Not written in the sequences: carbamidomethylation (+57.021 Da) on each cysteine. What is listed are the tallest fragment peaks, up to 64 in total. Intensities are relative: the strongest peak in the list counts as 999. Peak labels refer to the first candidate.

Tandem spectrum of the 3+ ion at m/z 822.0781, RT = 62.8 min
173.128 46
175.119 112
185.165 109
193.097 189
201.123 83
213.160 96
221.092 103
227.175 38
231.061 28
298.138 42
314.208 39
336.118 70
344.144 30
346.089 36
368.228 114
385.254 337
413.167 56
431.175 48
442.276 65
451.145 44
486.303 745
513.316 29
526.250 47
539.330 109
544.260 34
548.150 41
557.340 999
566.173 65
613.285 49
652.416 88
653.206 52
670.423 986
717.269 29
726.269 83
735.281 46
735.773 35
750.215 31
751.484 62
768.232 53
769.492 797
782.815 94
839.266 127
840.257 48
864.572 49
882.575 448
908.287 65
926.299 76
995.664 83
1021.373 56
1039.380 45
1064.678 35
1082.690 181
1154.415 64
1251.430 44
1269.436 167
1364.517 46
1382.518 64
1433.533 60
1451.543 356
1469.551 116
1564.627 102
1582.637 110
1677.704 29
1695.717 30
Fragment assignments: 175.119 = y(1) +R | 385.254 = y(3) +PI | 486.303 = y(4) +T | 557.340 = y(5) +A | 670.423 = y(6) +L | 769.492 = y(7) +V | 882.575 = y(8) +L | 995.664 = y(9) +I | 1082.690 = y(10) +S | 221.092 = b(2) +GY | 336.118 = b(3) +D | 451.145 = b(4) +D | 566.173 = b(5) +D | 653.206 = b(6) +S | 768.232 = b(7) +D | 839.266 = b(8) +A | 926.299 = b(9) +S | 1039.380 = b(10) +L | 1154.415 = b(11) +D | 1269.436 = b(12) +D | 1382.518 = b(13) +I | 1469.551 = b(14) +S | 1582.637 = b(15) +I | 1695.717 = b(16) +L | 368.228 = y(3)-17 | 539.330 = y(5)-18 | 652.416 = y(6)-18 | 751.484 = y(7)-18 | 864.572 = y(8)-18 | 1064.678 = y(10)-18 | 750.215 = b(7)-18 | 908.287 = b(9)-18 | 1021.373 = b(10)-18 | 1251.430 = b(12)-18 | 1364.517 = b(13)-18 | 1451.543 = b(14)-18 | 1564.627 = b(15)-18 | 1677.704 = b(16)-18 | 193.097 = a(2) | 173.128 = int SL-28 | 185.165 = int LV-28 | 201.123 = int SL | 213.160 = int LV | 227.175 = int IL | 231.061 = int DD | 314.208 = int ISI | 344.144 = int LDD | 346.089 = int DDD | 431.175 = int SLDD
Sequence: GYDDDSDASLDDISILVLATPIR
Certainty: almost certain
Elemental formula: C106H170N26O41 | Intensity explained: 91% | Backbone bonds with an ion: 20 of 22 | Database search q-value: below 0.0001 | Protein match: Peptidase S1 domain-containing protein (NEZAVI_LOCUS10083, A0A9P0HG25) | Location: 106-128 | Taxon: Nezara viridula | Residues the ladder does not order: G1-Y2, P21-I22

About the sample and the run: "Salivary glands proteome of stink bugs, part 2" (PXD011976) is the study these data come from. This sample is of Nezara viridula origin. The sample: material: salivary glands; sex and stage: mature female; extract: soluble protein extract, trypsin digest. The enzyme used for digestion was trypsin. Spectra were acquired on Q Exactive Plus.